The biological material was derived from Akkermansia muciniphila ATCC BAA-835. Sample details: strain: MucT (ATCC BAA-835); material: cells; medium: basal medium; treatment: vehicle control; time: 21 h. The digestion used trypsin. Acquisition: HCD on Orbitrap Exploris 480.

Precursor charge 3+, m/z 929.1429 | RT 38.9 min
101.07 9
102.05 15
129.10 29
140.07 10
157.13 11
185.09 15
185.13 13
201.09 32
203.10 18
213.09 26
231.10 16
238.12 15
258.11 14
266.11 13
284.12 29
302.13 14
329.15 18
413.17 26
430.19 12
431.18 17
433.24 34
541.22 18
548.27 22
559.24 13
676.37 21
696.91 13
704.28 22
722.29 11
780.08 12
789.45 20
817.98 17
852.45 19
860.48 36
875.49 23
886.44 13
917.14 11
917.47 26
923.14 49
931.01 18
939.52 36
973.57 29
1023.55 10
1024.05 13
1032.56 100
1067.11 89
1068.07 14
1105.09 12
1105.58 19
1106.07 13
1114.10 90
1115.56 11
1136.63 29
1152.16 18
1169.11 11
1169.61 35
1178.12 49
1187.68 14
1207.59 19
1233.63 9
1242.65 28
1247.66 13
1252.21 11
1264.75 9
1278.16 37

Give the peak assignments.
1032.56 -> y17++ | 1114.10 -> y18++ | 1178.12 -> y19++ | 923.14 -> precursor-H2O+++ | 1278.16 -> y21++ | 860.48 -> y8 | 939.52 -> y16++ | 1169.61 -> y19-NH3++ | 433.24 -> y4 | 201.09 -> internal-AE | 129.10 -> y1-H2O | 1136.63 -> y10 | 284.12 -> b3-H2O | 973.57 -> y9 | 1242.65 -> y20++ | 413.17 -> b4-H2O | 213.09 -> b2-H2O | 875.49 -> y15++ | 704.28 -> b6-H2O | 548.27 -> y5 | 676.37 -> y6 | 789.45 -> y7 | 1105.58 -> y18-NH3++ | 852.45 -> y21+++ | 541.22 -> b5-H2O | 931.01 -> y16-NH3++ | 329.15 -> internal-AEQ | 203.10 -> a2 | 431.18 -> b4 | 817.98 -> y14++ | 231.10 -> b2 | 102.05 -> a1 | 302.13 -> b3 | 258.11 -> internal-EQ | 1024.05 -> y17-NH3++ | 559.24 -> b5 | 696.91 -> y12++ | 185.13 -> internal-LA | 1105.09 -> y18-H2O++ | 430.19 -> internal-TAEQ | 1169.11 -> y19-H2O++ | 157.13 -> internal-LA-CO | 722.29 -> b6 | 1023.55 -> y17-H2O++ | 101.07 -> imm(Q) | 1233.63 -> y20-H2O++

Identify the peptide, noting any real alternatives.
ETAEQYWQDLEKKYLALKDGTQK, very strong, 99%